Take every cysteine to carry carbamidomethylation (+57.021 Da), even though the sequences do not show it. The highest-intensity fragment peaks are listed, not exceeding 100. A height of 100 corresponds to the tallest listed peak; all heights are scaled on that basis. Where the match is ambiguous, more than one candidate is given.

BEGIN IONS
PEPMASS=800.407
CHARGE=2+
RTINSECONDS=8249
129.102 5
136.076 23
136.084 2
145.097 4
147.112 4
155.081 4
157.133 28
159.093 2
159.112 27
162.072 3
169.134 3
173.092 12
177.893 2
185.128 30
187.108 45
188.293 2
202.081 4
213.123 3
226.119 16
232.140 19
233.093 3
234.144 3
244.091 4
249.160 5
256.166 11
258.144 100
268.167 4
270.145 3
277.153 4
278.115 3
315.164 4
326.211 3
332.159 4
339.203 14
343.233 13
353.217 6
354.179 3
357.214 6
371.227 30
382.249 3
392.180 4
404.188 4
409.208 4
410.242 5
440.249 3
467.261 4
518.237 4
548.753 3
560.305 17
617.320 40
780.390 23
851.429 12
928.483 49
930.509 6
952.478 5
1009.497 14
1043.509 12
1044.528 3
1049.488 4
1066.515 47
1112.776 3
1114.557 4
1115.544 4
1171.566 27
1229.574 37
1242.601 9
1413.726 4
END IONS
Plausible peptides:
- SVALYGGTAYGPQTSK: 0.99
Calculated monoisotopic mass: 1598.7940 Da
Cleavages seen: 12 of 15
From protein: RNA helicase (TRIADDRAFT_55837, B3RW01)
Residues: 192-207
Residues whose order the peaks leave open: S1-V2, P12-T14
Annotation: b3 258.144; y11 1066.515; b2 187.108; y6 617.320; y12 1229.574; b4 371.227; AL internal 185.128; AL-CO internal 157.133; a2 159.112; imm. Y 136.076; y7 780.390; y5 560.305; PQ internal 226.119; y10 1009.497; a4 343.233; y8 851.429; TA internal 173.092; b4-H2O 353.217; y1-H2O 129.102; y9 952.478; LY-CO internal 249.160; y1 147.112; TA-CO internal 145.097; LY internal 277.153; y11-NH3 1049.488; GP internal 155.081; y2 234.144; YGG internal 278.115

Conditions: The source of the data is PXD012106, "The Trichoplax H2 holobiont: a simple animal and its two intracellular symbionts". organism=Trichoplax sp. H2. Sample conditions: material: whole animals. The digesting enzyme was trypsin. Measured on Q Exactive (HCD).